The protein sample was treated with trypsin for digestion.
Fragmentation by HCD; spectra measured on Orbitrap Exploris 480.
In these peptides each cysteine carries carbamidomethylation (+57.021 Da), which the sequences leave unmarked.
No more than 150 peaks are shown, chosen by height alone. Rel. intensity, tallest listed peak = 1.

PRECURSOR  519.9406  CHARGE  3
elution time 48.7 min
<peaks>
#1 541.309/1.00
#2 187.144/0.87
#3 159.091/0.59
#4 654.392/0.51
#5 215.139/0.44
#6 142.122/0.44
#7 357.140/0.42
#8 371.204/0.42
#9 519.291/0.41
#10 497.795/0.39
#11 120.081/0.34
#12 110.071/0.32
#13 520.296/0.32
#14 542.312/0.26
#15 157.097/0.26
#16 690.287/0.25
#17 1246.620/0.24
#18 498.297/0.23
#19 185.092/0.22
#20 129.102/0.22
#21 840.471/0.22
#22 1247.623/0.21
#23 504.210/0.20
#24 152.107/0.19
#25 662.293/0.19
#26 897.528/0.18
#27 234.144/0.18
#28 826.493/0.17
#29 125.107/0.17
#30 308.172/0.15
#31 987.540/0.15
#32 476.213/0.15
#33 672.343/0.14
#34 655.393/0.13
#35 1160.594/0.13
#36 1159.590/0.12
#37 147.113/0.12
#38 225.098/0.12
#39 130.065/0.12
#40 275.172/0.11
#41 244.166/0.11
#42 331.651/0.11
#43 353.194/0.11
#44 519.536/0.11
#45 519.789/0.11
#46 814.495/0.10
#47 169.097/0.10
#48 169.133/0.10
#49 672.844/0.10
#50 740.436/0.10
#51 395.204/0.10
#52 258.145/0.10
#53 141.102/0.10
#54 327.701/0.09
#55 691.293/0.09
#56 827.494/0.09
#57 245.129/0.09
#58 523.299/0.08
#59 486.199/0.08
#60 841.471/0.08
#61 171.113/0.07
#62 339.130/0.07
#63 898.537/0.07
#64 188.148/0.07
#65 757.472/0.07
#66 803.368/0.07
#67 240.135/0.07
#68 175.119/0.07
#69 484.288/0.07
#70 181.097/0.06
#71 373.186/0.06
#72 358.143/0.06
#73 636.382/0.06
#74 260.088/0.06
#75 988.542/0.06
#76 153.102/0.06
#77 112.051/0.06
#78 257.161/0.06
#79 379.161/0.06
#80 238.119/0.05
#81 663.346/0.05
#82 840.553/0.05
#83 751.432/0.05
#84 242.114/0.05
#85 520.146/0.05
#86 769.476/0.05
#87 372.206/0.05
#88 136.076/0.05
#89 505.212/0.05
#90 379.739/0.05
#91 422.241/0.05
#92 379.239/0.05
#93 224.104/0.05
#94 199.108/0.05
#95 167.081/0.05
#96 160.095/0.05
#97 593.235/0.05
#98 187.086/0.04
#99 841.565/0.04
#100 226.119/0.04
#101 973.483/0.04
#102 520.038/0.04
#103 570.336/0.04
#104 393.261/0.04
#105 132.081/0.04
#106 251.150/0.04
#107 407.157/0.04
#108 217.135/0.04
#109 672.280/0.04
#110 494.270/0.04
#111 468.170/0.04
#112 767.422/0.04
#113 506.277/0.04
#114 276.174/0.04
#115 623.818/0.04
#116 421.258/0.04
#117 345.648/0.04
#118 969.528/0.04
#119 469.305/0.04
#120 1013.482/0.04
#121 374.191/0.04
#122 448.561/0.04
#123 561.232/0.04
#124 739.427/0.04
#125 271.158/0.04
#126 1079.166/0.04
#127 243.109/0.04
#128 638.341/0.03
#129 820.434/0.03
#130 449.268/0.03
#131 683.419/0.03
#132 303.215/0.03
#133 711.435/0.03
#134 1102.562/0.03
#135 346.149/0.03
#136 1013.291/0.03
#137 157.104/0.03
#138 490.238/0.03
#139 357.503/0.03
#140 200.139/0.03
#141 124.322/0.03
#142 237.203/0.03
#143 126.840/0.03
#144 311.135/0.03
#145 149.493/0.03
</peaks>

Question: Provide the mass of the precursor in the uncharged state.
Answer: From (m/z − 1.00728) × 3 we get 1556.800 Da.

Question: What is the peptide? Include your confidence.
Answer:
- LTPSGDFWIGIHSK (prob. 0.99)

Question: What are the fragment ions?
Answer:
ion	m/z
H immonium	110.071
F immonium	120.081
y1-H2O	129.102
y1	147.113
PS-CO internal	157.097
W immonium	159.091
W immonium 13C	160.095
PS-H2O internal	167.081
IG internal	171.113
TP-H2O internal	181.097
PS internal	185.092
a2	187.144
a2 13C	188.148
TP internal	199.108
b2	215.139
PSG-H2O internal	224.104
HS internal	225.098
y2	234.144
PSG internal	242.114
IH internal	251.150
SGD internal	260.088
y5++	271.158
GIH internal	308.172
y6++	327.701
y3-H2O	353.194
PSGD internal	357.140
PSGD internal 13C	358.143
y3	371.204
y3 13C	372.206
GIHS internal	395.204
SGDF internal	407.157
IGIH internal	421.258
y12+++	448.561
y4	484.288
y8++	494.270
PSGDF internal	504.210
PSGDF internal 13C	505.212
y5-H2O	523.299
y5	541.309
y5 13C	542.312
y11++	623.818
y6-H2O	636.382
y6	654.392
y6 13C	655.393
y12++	672.343
y12++ 13C	672.844
PSGDFW internal	690.287
PSGDFW internal 13C	691.293
y7	840.471
y7 13C	841.471
y8-H2O	969.528
y8	987.540
y8 13C	988.542
y9	1102.562
y10	1159.590
y10 13C	1160.594
y11	1246.620
y11 13C	1247.623